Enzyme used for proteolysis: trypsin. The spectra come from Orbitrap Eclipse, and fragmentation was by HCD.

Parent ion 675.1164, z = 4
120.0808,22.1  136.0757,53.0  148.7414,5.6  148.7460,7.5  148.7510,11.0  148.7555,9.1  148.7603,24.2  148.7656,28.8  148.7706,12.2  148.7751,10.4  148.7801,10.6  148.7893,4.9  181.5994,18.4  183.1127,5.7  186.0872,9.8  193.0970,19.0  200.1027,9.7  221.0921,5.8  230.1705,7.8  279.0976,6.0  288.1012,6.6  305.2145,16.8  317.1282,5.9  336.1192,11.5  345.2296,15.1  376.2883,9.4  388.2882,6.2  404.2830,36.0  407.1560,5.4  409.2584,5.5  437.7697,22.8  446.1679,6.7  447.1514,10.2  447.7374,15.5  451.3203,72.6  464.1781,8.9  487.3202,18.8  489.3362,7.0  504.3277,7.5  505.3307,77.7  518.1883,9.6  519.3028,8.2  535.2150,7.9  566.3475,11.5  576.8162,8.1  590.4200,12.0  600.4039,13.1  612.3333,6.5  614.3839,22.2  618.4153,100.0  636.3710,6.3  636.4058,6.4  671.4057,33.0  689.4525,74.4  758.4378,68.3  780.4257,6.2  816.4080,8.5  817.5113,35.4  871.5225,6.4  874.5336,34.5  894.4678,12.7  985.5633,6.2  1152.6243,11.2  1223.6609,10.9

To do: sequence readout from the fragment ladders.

A precursor at m/z 675.1164 with charge 4+ means a neutral mass of 2696.436 Da.

y ions: C-terminus first, starting mass water plus a proton (19.018):
y1 451.3203: +432.3025 = K(+304.21)
y2 614.3839: +163.0636 = Y
y3 671.4057: +57.0218 = G
y4 758.4378: +87.0321 = S
y5 871.5225: +113.0847 = L/I
y6 985.5633: +114.0408 = N
From the last y ion to the intact peptide (MH+): 1711.88 = a stretch that the mass alone does not identify

b series | from N-terminus | start H+ (1.007):
b1 404.2830: +403.2757 = V with the terminal +304.21
b2 505.3307: +101.0477 = T
b3 618.4153: +113.0846 = L/I
b4 689.4525: +71.0372 = A
b5 817.5113: +128.0588 = Q
b6 874.5336: +57.0223 = G
b8 1152.6243: +278.0907 = a gap consistent with D + Y, or F + M, or M + M(+15.99)
b9 1223.6609: +71.0366 = A

b 1223.6609 plus y 985.5633 differs from the neutral mass plus two protons by 489.23 = a stretch that the mass alone does not identify

From these steps alone: (+304.21)-VTLAQG[278.0907]A[489.23]NLSGYK(+304.21). L = Leu or Ile.

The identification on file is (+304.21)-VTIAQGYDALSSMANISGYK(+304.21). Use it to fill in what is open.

YD weighs 278.090, for the gap of 278.0907.
LSSMA weighs 489.226, for the gap of 489.23.
Peptide mass: 2696.434 Da (calculated).

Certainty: firm, 99%
Annotation:
y1	451.3203
y2	614.3839
y3	671.4057
y4	758.4378
y5	871.5225
y6	985.5633
b1	404.2830
b2	505.3307
b3	618.4153
b4	689.4525
b5	817.5113
b6	874.5336
b8	1152.6243
b9	1223.6609
b2-H2O	487.3202
b3-H2O	600.4039
a1	376.2883
a3	590.4200
internal QG	186.0872
internal GY-CO	193.0970
internal AQ	200.1027
internal GY	221.0921
internal YD	279.0976
internal MAN	317.1282
internal GYD	336.1192
internal GYDA	407.1560
internal QGYD	464.1781
immonium Y	136.0757
intact tag	305.2145